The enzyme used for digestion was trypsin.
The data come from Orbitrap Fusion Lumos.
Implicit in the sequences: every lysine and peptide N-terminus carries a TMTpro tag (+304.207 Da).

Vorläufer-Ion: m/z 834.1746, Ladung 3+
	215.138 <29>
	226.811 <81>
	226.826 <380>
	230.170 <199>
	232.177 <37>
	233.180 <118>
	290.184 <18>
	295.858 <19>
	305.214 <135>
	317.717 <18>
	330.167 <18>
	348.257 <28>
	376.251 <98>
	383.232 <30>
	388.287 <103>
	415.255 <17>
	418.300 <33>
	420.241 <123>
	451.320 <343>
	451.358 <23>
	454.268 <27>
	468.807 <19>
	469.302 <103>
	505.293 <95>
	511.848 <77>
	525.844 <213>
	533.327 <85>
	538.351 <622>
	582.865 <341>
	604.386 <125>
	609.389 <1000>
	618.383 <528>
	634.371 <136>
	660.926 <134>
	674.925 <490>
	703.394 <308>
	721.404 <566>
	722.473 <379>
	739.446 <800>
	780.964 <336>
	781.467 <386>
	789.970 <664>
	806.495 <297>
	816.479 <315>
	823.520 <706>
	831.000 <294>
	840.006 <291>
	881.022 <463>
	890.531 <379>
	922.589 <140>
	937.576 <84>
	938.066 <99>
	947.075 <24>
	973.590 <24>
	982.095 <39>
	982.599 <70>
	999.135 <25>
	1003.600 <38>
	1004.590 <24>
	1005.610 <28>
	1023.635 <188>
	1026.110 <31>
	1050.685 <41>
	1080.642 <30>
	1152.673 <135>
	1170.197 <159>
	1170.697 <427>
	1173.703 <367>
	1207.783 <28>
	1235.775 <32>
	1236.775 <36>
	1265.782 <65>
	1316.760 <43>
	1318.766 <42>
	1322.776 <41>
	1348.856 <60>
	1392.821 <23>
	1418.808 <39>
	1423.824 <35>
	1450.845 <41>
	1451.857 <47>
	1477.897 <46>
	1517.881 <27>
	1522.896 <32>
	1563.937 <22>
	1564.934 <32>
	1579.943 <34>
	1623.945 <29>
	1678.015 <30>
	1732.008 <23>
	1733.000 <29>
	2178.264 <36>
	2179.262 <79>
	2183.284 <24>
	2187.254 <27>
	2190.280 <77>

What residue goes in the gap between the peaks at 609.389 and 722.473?
The peaks are 113.084 apart, matching leucine or isoleucine (L/I) with residue mass 113.084.

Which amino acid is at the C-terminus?
Lysine (K)

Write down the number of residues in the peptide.
The peptide is 15 residues long.

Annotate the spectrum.
451.320 = y1 +K; 538.351 = y2 +S; 609.389 = y3 +A; 722.473 = y4 +I; 823.520 = y5 +T; 922.589 = y6 +V; 1023.635 = y7 +T; 1152.673 = y8 +E; 1450.845 = y11 +NAL; 1563.937 = y12 +I; 376.251 = b1 +A; 505.293 = b2 +E; 469.302 = b3(2+) +K; 1050.685 = b4 +I; 525.844 = b4(2+); 582.865 = b5(2+) +N; 618.383 = b6(2+) +A; 1348.856 = b7 +L; 674.925 = b7(2+); 1477.897 = b8 +E; 739.446 = b8(2+); 789.970 = b9(2+) +T; 1678.015 = b10 +V; 982.095 = b13(2+) +TIA; 806.495 = y5-17; 780.964 = b9-18(2+); 831.000 = b10-17(2+); 881.022 = b11-18(2+); 938.066 = b12-17(2+); 348.257 = a1; 215.138 = internal TI; 330.167 = internal ETV; 415.255 = internal TVTI; 305.214 = intact tag; 781.467 = b9-18(2+)+i; 982.599 = b13(2+)+i; 1451.857 = y11+i; 1564.934 = y12+i

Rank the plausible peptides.
AEKINALETVTIASK
Reliability: 0.99
Also possible: none found

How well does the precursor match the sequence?
The m/z calculates to 834.1771, so the error is -3.0 ppm.

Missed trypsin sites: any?
After K3; 1 in total.

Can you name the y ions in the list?
y1, y2, y3, y4, y5, y6, y7, y8, y11 and y12.

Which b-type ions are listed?
b1, b2, b3, b4, b5, b6, b7, b8, b9, b10 and b13.